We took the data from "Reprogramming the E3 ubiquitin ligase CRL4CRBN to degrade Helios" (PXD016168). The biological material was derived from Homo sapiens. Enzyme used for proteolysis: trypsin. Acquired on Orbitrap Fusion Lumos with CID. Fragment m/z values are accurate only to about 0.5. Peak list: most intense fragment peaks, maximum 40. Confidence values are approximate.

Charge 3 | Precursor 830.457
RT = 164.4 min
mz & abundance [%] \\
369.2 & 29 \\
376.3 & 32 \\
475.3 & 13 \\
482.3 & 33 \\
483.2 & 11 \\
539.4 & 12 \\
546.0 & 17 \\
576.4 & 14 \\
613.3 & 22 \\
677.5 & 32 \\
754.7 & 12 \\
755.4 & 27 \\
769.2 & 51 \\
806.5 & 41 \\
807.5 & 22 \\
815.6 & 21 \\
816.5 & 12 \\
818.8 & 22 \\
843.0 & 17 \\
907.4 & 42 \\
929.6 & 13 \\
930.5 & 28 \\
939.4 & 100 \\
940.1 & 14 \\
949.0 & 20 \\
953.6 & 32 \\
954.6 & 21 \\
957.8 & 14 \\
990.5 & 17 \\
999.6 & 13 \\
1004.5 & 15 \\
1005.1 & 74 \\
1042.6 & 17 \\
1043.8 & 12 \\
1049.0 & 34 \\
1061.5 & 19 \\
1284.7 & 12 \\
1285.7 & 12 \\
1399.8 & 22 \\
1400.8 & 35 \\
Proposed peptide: [TMT6plex]-TIELEGGLLEDHFETTVK[TMT6plex] - confident, 99%
Modifications: a TMT 6/10/11-plex tag on the N-terminus and a TMT 6/10/11-plex tag on K18; Monoisotopic mass: 2488.3467 Da; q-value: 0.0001; Observed mass: 2488.349 Da; Order taken from the database: T1-E5, L9-E10
Ion assignments:
769.2 b12²⁺
907.4 b14²⁺
806.5 y5
376.3 y1
953.6 y6
677.5 y4
1399.8 b11
807.5 y5 isotope
954.6 y6 isotope
815.6 b5
1042.6 b8
546.0 y7²⁺
576.4 y3
957.8 b15²⁺
929.6 b7
475.3 y2
1284.7 b10
1043.8 b8 isotope
816.5 b5 isotope
1285.7 b10 isotope